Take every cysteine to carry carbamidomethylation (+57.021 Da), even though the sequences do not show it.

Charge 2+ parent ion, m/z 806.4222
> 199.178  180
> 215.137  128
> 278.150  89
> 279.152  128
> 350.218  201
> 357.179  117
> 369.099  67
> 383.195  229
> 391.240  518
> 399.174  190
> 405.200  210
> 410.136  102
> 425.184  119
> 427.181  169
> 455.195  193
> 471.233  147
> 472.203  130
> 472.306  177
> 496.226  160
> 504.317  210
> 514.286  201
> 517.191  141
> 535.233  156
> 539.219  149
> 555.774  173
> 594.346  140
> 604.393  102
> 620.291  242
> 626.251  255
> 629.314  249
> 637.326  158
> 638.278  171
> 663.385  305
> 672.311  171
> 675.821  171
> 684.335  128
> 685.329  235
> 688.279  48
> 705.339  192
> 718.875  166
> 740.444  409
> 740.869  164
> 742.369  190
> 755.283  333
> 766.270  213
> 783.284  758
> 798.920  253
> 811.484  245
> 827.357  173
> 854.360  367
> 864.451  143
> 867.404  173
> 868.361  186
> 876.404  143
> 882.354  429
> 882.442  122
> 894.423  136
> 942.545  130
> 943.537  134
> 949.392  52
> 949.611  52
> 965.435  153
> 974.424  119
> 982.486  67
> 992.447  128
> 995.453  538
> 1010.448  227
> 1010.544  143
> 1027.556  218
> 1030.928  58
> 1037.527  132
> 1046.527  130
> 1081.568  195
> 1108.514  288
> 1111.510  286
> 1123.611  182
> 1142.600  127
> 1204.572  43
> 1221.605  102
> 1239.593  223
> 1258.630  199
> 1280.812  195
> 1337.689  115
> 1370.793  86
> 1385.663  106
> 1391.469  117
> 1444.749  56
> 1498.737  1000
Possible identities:
- LLEDNSEAHVLLMK [99%]
Mass error: -2.4 ppm; Bonds covered: 10 of 13; Protein: Sodium/potassium-transporting ATPase subunit alpha-4 (Atp1a4, Q9WV27); Protein positions: 505-518; Species: Mus musculus; Precursor neutral mass: 1610.830 Da; Residues the ladder does not order: E3-D4, H9-V10, M13-K14
Fragment assignments: 278.150: y2+, 391.240: y3+, 504.317: y4+, 740.444: y6+, 811.484: y7+, 1027.556: y9+, 514.286: y9++, 1385.663: y12+, 1498.737: y13+, 471.233: b4+, 672.311: b6+, 1108.514: b10+, 1221.605: b11+, 1010.544: y9-NH3+, 1123.611: y10-H2O+, 1239.593: y11-NH3+, 620.291: y11-NH3++, 684.335: y12-H2O++, 740.869: y13-H2O++, 992.447: b9-NH3+, 496.226: b9-H2O++, 1204.572: b11-NH3+, 199.178: a2+, 350.218: int HVL, 472.203: int LEDN

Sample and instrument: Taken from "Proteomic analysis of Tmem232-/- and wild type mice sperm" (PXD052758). Material from Mus musculus was analysed. Sample details: material: sperm from caudal epididymis; time: 8 weeks old; multiplexed genotypes: Tmem232 knockout and wild type. The protease here was trypsin. The instrument used was timsTOF Pro. Peaks come from MaxQuant's processed lists, in which most multiply charged fragments are given as 1+.